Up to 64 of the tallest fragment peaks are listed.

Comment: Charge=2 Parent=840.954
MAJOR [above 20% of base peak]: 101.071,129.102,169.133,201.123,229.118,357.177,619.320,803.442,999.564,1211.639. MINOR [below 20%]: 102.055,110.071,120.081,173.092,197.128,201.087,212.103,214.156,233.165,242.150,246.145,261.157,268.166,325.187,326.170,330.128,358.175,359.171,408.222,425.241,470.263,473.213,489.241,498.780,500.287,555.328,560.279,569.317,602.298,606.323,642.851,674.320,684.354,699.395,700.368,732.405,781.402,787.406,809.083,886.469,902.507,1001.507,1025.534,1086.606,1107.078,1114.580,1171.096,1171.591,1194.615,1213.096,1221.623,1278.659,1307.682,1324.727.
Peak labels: 101.071 (immonium Q), 129.102 (y1-H2O), 201.123 (a2), 229.118 (b2), 261.157 (y3), 326.170 (int(PLD)), 357.177 (b3), 358.175 (y4-NH3), 425.241 (int(PLDV)), 470.263 (b4), 489.241 (y5), 560.279 (y6), 606.323 (y12++), 674.320 (y7), 787.406 (y8), 886.469 (y9), 1001.507 (y10), 1114.580 (y11), 1194.615 (y12-NH3), 1211.639 (y12), 1307.682 (y13-NH3), 1324.727 (y13)
Top candidate: DIQLPLDVLNANNGGK (0.99)
Formula: C72H121N21O25 | Calculated mass: 1679.8842 Da | Intensity explained: 46% | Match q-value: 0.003 | Protein match: Uncharacterized protein (Amuc_2099, B2UPN0) | Position in protein: 23-38 | Organism: Akkermansia muciniphila | Precursor neutral mass: 1679.893 Da | Residues whose order the peaks leave open: D1-I2, G14-K16

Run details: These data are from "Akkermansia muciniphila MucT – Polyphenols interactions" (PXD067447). In terms of species, the sample is from Akkermansia muciniphila ATCC BAA-835. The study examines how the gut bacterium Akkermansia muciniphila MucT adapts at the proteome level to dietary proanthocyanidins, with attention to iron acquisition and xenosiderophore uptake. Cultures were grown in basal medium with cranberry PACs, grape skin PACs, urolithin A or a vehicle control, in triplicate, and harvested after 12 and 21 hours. Conditions of this sample: strain: MucT (ATCC BAA-835); material: cells; medium: basal medium; treatment: vehicle control; time: 12 h. The protease here was trypsin. Fragment spectra were generated by HCD and measured on Orbitrap Exploris 480.